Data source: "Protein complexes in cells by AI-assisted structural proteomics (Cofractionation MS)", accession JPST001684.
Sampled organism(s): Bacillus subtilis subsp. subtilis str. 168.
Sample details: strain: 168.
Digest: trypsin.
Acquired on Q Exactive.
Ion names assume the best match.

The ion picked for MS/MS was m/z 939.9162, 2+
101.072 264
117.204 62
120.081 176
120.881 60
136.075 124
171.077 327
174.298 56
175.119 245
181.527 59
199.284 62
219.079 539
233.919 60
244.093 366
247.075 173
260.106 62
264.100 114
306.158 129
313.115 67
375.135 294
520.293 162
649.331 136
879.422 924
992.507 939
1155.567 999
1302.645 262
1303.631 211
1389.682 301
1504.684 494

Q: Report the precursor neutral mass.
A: The neutral mass is 1877.818 Da, from (m/z − 1.00728) × 2.

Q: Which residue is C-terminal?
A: Arginine, written R.

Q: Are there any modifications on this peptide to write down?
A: No.

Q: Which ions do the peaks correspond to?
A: y1 (175.119); y2 (306.158); y4 (520.293); y5 (649.331); y7 (879.422); y8 (992.507); y9 (1155.567); y10 (1302.645); y11 (1389.682); y12 (1504.684); b2 (247.075); b3 (375.135); a2 (219.079); QD internal (244.093); MQ internal (260.106); Imm-Q (101.072); Imm-F (120.081); Imm-Y (136.075)

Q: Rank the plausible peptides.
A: DMQDSFYITEETLMR
Confidence: near certain, 99%
Other contenders: none found

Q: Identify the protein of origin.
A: Phenylalanine--tRNA ligase alpha subunit (pheS, P17921), residues 154 to 168.

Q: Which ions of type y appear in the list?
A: y1, y2, y4, y5, y7, y8, y9, y10, y11 and y12.

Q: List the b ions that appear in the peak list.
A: b2 and b3.